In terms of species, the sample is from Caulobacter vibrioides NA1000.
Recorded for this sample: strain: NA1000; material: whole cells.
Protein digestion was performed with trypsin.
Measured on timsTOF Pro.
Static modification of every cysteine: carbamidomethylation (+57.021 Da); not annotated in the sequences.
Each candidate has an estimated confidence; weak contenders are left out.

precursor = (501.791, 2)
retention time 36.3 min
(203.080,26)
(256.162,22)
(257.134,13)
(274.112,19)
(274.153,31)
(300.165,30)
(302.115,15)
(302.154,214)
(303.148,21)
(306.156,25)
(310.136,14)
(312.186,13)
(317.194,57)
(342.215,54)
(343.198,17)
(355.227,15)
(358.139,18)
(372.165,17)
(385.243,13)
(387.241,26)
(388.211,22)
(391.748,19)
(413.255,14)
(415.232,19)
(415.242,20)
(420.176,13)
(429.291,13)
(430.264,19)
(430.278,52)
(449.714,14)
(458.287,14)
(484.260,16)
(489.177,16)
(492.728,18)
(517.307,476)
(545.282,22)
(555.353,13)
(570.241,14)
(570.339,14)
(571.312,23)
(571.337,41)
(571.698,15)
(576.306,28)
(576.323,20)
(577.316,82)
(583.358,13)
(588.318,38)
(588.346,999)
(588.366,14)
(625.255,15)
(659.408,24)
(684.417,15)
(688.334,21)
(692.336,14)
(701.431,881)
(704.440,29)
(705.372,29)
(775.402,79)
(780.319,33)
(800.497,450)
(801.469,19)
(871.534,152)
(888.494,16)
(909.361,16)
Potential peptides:
#1 MAVLASLAAR (99%)
Calculated monoisotopic mass: 1001.5692 Da; Bonds covered: 7 of 9; Order not shown by the fragments: A8-R10
Annotated peaks: y3 = 317.194 | y4 = 430.278 | y5 = 517.307 | y6 = 588.346 | y7 = 701.431 | y8 = 800.497 | y9 = 871.534 | b3 = 302.154 | b4 = 415.242 | y3-NH3 = 300.165 | y4-NH3 = 413.255 | y6-H2O = 570.339 | y7-H2O++ = 342.215 | y8-H2O++ = 391.748 | a4 = 387.241 | internal-ASLA = 343.198 | internal-LASL = 385.243